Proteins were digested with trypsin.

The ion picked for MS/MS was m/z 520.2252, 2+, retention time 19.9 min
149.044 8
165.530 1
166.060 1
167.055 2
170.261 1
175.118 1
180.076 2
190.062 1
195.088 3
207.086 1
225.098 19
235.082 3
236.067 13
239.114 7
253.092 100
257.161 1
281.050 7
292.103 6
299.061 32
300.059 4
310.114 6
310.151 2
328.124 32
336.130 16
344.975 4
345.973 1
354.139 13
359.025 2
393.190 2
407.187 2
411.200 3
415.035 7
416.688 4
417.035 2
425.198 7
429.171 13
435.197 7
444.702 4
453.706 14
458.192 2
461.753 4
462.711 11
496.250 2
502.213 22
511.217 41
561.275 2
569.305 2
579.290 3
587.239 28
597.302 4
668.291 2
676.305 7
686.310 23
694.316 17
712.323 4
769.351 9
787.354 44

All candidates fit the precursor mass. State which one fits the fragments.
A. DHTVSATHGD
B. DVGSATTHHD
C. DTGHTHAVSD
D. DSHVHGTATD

Choice A, DHTVSATHGD.

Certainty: confident, 99%
Peak labels: [(253.092, "b2"), (787.354, "y8"), (511.217, "p-H2O++"), (328.124, "y3"), (587.239, "y6"), (686.310, "y7"), (225.098, "a2"), (694.316, "b7-H2O"), (336.130, "b3-H2O"), (453.706, "b9++"), (354.139, "b3"), (429.171, "y4"), (462.711, "y9++"), (769.351, "y8-H2O"), (239.114, "int(HT)"), (425.198, "b8++"), (435.197, "b4-H2O"), (310.114, "y3-H2O"), (444.702, "b9-H2O++"), (712.323, "b7"), (195.088, "int(HG)"), (235.082, "b2-H2O"), (668.291, "y7-H2O"), (310.151, "int(ATH)")]